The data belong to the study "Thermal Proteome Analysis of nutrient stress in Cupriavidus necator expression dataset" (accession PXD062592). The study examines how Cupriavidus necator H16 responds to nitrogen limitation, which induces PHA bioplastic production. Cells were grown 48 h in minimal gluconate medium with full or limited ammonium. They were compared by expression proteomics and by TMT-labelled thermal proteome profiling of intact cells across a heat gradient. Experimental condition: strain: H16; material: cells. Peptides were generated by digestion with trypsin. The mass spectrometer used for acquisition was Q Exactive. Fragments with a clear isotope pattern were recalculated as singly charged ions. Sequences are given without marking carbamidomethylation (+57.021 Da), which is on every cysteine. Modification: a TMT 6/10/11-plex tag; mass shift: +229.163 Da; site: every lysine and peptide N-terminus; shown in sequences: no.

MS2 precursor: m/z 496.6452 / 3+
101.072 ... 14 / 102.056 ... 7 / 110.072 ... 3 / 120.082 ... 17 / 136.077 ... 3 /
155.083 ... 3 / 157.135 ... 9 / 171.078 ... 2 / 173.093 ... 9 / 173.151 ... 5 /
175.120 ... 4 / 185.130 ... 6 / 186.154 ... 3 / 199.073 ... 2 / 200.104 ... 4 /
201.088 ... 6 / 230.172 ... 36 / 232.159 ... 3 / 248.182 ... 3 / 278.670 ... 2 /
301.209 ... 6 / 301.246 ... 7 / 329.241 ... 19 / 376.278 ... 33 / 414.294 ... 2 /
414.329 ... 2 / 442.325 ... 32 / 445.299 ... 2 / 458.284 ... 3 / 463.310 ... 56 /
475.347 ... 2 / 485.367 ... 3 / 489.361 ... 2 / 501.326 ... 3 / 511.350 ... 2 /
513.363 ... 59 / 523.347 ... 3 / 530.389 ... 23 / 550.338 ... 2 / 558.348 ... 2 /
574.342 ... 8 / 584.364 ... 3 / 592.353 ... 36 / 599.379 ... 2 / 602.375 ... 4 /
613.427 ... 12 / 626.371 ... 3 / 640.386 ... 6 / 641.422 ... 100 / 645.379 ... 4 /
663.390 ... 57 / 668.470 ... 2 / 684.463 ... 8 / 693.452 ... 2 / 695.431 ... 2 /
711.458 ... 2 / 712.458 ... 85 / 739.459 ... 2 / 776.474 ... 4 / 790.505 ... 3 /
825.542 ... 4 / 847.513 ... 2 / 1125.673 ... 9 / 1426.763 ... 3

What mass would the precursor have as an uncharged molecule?
M = (m/z − 1.00728) × 3 = 1486.914 Da.

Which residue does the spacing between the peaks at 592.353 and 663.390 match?
Peak-to-peak difference 71.037; matches alanine (A), residue mass 71.037.

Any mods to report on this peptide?
No, none to report.

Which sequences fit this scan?
VLAQAIAESK (99%)

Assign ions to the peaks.
101.072  imm Q
102.056  imm E
157.135  internal LA-CO
173.093  internal AE-CO
185.130  internal LA
200.104  internal AQ
201.088  internal AE
230.172  intact tag
232.159  y2^2
301.246  a1
329.241  b1
376.278  y1
414.329  a2
442.325  b2
445.299  y2-H2O
463.310  y2
485.367  a3
513.363  b3
574.342  y3-H2O
592.353  y3
613.427  a4
641.422  b4
645.379  y4-H2O
663.390  y4
684.463  a5
695.431  b5-NH3
712.458  b5
776.474  y5
825.542  b6
847.513  y6

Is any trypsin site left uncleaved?
No site was missed.

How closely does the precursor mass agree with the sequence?
Theoretical m/z 496.6448; mass error +0.9 ppm.

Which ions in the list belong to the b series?
b1, b2, b3, b4, b5 and b6.